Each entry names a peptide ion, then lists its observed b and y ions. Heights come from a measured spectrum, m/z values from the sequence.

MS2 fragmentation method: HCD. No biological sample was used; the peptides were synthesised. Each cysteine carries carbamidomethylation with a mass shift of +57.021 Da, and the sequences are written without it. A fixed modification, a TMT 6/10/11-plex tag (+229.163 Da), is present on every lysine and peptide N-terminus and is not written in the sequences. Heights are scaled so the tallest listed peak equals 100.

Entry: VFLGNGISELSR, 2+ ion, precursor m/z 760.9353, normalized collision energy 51
175.119 70 y(1)+
262.151 15 y(2)+
329.239 100 b(1)+
375.235 17 y(3)+
438.233 2 y(8)++
476.307 65 b(2)+
504.278 4 y(4)+
589.391 26 b(3)+
591.310 5 y(5)+
646.413 30 b(4)+
704.394 2 y(6)+
760.456 21 b(5)+
817.477 26 b(6)+
875.458 1 y(8)+
930.561 1 b(7)+
932.480 4 y(9)+
1045.564 2 y(10)+
1192.632 1 y(11)+

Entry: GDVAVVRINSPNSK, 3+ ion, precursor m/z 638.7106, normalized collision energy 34
402.219 100 b(2)+
463.785 33 b(7)++
572.324 67 b(4)+
577.351 33 y(3)+
671.393 100 b(5)+
674.403 100 y(4)+
707.422 33 y(11)++
756.957 100 y(12)++
761.435 33 y(5)+

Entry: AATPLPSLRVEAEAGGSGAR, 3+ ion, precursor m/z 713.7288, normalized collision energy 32
175.119 57 y(1)+
301.207 44 b(1)+
372.244 31 b(2)+
473.292 55 b(3)+
504.252 11 y(6)+
568.853 28 b(9)++
575.290 46 y(7)+
618.387 10 b(10)++
636.836 8 y(13)++
682.909 47 b(11)++
683.429 100 b(5)+
718.427 11 b(12)++
728.879 18 y(15)++
775.369 44 y(9)+
782.948 49 b(13)++
818.467 16 b(14)++
833.947 64 y(17)++
867.514 11 b(7)+
875.488 22 b(16)++
884.471 23 y(18)++
904.412 23 y(10)+
919.004 12 b(17)++
919.990 43 y(19)++
947.515 22 b(18)++
983.034 28 b(19)++

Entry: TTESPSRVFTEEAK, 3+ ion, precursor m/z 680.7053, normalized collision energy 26
331.218 25 b(1)+
376.276 25 y(1)+
447.313 50 y(2)+
494.767 38 b(7)++
561.308 50 b(3)+
576.355 38 y(3)+
648.340 38 b(4)+
696.888 12 y(10)++
705.398 25 y(4)+
732.880 50 b(11)++
740.404 100 y(11)++
797.402 50 b(12)++
804.925 12 y(12)++
806.446 25 y(5)+
832.920 12 b(13)++
855.449 50 y(13)++
953.514 25 y(6)+
1052.583 12 y(7)+

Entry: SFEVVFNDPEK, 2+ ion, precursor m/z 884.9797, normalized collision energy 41
317.202 30 b(1)+
376.276 42 y(1)+
464.271 21 b(2)+
505.318 8 y(2)+
593.313 100 b(3)+
602.371 87 y(3)+
692.382 46 b(4)+
717.398 4 y(4)+
791.450 19 b(5)+
831.441 2 y(5)+
938.518 4 b(6)+
978.509 4 y(6)+
1052.561 2 b(7)+
1077.578 2 y(7)+
1167.588 6 b(8)+